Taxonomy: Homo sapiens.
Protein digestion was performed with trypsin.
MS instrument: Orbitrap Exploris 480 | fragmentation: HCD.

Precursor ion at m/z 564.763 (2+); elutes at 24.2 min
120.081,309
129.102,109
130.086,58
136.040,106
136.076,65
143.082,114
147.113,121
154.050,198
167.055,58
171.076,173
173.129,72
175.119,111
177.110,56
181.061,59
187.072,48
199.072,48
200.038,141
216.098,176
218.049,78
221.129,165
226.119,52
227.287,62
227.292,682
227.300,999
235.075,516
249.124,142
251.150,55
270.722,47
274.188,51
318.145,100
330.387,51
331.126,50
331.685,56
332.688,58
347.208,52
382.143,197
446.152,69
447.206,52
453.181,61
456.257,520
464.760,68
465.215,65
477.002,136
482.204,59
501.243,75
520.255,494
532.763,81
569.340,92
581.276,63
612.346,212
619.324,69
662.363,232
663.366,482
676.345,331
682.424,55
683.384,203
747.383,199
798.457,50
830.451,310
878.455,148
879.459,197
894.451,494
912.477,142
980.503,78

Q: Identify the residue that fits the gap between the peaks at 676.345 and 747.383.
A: The distance between the peaks is 71.038, which fits the residue mass of alanine (A), 71.037.

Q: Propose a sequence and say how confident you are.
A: SM(+15.99)FAGVPTM(+15.99)R (confidence 99%)

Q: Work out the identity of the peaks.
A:
120.08: imm. F
171.08: b2-64
175.12: y1
235.08: b2
318.15: b3-64
382.14: b3
453.18: b4
456.26: y4-64
520.26: y4
532.76: precursor-64^2
612.35: y6-64
619.32: y5
676.35: y6
683.38: y7-64
747.38: y7
830.45: y8-64
894.45: y8

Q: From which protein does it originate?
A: Surfeit locus protein 4 (SURF4, O15260), residues 140 to 149.